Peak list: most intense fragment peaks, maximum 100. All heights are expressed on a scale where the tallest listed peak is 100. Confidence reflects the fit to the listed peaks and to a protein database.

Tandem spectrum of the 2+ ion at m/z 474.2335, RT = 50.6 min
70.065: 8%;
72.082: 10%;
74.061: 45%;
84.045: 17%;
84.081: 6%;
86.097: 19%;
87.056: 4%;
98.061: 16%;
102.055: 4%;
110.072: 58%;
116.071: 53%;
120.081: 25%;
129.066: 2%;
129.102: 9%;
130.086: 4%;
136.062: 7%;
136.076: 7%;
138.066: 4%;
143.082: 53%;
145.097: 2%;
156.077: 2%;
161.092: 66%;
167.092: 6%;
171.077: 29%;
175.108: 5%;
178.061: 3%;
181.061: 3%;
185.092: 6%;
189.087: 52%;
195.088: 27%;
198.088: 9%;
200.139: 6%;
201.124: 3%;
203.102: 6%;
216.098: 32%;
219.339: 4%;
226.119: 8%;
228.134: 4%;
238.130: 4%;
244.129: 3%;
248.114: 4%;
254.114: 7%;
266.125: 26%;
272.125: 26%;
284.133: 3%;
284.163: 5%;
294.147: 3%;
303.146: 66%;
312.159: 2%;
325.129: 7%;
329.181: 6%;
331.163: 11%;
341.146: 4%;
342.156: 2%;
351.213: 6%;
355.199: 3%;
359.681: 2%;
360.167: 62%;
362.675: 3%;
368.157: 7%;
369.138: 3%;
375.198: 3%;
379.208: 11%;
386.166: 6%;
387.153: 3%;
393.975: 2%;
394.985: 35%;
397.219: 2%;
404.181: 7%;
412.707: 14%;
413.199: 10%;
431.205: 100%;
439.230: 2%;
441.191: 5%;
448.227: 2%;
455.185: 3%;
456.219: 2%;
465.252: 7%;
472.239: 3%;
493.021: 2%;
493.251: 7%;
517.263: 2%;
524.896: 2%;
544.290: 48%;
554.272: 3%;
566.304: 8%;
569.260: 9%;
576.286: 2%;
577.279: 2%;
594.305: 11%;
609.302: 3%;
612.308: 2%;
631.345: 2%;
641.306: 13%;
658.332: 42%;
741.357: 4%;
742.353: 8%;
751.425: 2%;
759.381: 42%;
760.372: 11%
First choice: STTNIAGHF
Confidence: confident, 99%
Mods: none | Elemental formula: C41H62N12O14 | Calculated monoisotopic mass: 946.4508 Da | Precursor mass error: +1.7 ppm | Explained intensity: 65% | Cleavages seen: 6 of 8 | Source protein: Rho guanine nucleotide exchange factor 2 (ARHGEF2, Q92974) | Residues: 151-159 | Organism: Homo sapiens
Peak assignments: 303.146 y2+; 360.167 y3+; 431.205 y4+; 544.290 y5+; 658.332 y6+; 759.381 y7+; 189.087 b2+; 404.181 b4+; 517.263 b5+; 342.156 y3-H2O+; 641.306 y6-NH3+; 742.353 y7-NH3+; 171.077 b2-H2O+; 272.125 b3-H2O+; 386.166 b4-H2O+; 387.153 b4-NH3+; 161.092 a2+; 129.066 int(AG); 167.092 int(GH-CO); 175.108 int(TT-CO); 185.092 int(TT-H2O); 195.088 int(GH); 198.088 int(TN-H2O); 200.139 int(NI-CO); 203.102 int(TT); 216.098 int(TN); 228.134 int(NI); 266.125 int(AGH); 329.181 int(TNI); 379.208 int(IAGH); 74.061 immonium T; 86.097 immonium L/I; 87.056 immonium N; 110.072 immonium H; 120.081 immonium F

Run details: Taxon: Homo sapiens. The peptides under study were measured in the absence of a protease digestion step. Tandem mass spectra were obtained on orbitrap.